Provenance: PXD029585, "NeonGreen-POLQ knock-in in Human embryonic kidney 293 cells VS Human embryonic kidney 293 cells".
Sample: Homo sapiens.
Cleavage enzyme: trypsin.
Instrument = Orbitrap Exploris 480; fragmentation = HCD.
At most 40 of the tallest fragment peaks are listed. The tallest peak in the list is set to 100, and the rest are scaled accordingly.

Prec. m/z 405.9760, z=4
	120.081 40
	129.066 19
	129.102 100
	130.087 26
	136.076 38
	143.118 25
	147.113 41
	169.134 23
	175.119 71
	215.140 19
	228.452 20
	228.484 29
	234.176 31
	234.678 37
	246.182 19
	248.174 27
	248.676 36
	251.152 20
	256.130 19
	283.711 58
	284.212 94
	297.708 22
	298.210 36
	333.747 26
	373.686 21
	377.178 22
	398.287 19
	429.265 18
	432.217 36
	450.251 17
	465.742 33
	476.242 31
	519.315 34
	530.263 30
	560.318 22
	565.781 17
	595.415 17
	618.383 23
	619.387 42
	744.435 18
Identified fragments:
y1 175.119
y3 432.217
y4 560.318
y6 744.435
y7(2+) 429.265
b6-18(2+) 373.686
b8-18(2+) 465.742
Candidate sequences:
#1 QQQELHLALKQER [90%]
Modifications: none
Formula: C69H117N23O22
Calculated monoisotopic mass: 1619.8744 Da
Bonds covered: 5 of 12
From protein: Ribosomal RNA processing protein 36 homolog (RRP36, Q96EU6)
Protein positions: 187-199
Organism: Homo sapiens